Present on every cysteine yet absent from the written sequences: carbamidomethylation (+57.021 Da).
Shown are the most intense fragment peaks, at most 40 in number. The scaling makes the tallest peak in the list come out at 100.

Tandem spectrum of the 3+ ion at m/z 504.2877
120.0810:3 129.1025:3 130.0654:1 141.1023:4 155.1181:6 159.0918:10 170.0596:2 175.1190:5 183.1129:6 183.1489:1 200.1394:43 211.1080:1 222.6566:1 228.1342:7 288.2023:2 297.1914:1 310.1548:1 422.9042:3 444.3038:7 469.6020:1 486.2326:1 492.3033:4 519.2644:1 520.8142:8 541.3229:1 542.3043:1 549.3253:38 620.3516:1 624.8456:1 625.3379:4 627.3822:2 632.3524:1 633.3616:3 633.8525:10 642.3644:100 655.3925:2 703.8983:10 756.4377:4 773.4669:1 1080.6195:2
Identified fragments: y_11^2 = 642.3644; a_2 = 200.1394; y_10^2 = 549.3253; y_11-NH3^2 = 633.8525; W immonium = 159.0918; y_9^2 = 520.8142; b_2 = 228.1342; y_3 = 444.3038; y_1 = 175.1190; y_6-NH3 = 756.4377; y_8^2 = 492.3033; y_11-H2O^2 = 633.3616; y_2 = 288.2023; y_5-NH3 = 655.3925; y_10-NH3 = 1080.6195; y_4-NH3 = 542.3043; b_2-NH3 = 211.1080; y_3^2 = 222.6566; y_6 = 773.4669; y_4-H2O = 541.3229
Candidate: NIWGGPITLDRIR
Probability: 0.99
Mass error: -0.2 ppm | Share of listed intensity explained: 82% | Bond coverage: 8 of 12 | Neutral mass: 1509.841 Da | Order taken from the database: N1-I2, P6-I7, T8-D10

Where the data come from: The sample: run type: standard. Fragmented by HCD. Origin: chemical peptide synthesis.